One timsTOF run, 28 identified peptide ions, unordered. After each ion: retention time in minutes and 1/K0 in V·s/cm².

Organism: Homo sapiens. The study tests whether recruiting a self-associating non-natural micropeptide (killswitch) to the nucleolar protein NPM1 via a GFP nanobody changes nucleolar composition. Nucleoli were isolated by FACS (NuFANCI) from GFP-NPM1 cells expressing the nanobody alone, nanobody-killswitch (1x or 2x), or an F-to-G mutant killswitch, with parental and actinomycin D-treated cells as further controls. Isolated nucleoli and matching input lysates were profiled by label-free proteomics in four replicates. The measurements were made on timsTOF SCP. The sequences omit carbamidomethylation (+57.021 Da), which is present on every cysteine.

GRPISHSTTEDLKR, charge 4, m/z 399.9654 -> 1/K0 0.747, RT 11.3 min
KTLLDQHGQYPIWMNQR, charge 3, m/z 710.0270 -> 1/K0 0.884, RT 36.3 min
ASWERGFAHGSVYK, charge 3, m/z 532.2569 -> 1/K0 0.823, RT 23.0 min
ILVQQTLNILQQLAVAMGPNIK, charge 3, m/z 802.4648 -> 1/K0 1.068, RT 64.1 min
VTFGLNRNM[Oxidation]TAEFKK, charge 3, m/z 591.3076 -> 1/K0 0.837, RT 32.3 min
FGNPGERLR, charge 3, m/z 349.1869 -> 1/K0 0.693, RT 16.3 min
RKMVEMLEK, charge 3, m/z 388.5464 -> 1/K0 0.719, RT 17.5 min
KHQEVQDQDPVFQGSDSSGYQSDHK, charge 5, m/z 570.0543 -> 1/K0 0.871, RT 17.7 min
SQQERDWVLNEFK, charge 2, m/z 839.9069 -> 1/K0 1.060, RT 37.1 min
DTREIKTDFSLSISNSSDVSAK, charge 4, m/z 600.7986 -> 1/K0 0.896, RT 35.3 min
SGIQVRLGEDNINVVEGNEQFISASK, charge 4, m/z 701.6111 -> 1/K0 0.930, RT 43.3 min
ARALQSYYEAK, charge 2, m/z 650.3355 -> 1/K0 0.963, RT 18.4 min
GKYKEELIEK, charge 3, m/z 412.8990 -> 1/K0 0.686, RT 14.1 min
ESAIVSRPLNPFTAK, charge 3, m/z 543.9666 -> 1/K0 0.830, RT 35.1 min
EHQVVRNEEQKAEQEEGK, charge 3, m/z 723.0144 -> 1/K0 0.933, RT 11.5 min
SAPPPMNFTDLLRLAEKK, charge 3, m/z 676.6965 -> 1/K0 0.888, RT 51.6 min
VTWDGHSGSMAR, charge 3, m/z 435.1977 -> 1/K0 0.730, RT 17.7 min
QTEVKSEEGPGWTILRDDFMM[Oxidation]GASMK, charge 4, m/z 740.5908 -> 1/K0 0.980, RT 46.9 min
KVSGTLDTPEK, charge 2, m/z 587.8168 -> 1/K0 0.882, RT 13.3 min
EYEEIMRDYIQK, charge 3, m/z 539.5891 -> 1/K0 0.824, RT 33.5 min
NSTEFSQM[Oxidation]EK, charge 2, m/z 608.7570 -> 1/K0 0.878, RT 18.7 min
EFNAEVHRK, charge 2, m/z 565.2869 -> 1/K0 0.865, RT 11.5 min
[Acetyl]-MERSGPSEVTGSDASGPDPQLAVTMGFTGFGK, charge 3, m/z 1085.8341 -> 1/K0 1.099, RT 52.3 min
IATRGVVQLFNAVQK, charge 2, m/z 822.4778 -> 1/K0 1.101, RT 40.2 min
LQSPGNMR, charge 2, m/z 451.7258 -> 1/K0 0.772, RT 14.7 min
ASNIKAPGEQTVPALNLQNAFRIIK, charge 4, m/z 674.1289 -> 1/K0 0.951, RT 48.6 min
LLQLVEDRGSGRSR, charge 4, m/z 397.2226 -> 1/K0 0.721, RT 22.8 min
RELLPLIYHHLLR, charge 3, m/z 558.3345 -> 1/K0 0.858, RT 40.1 min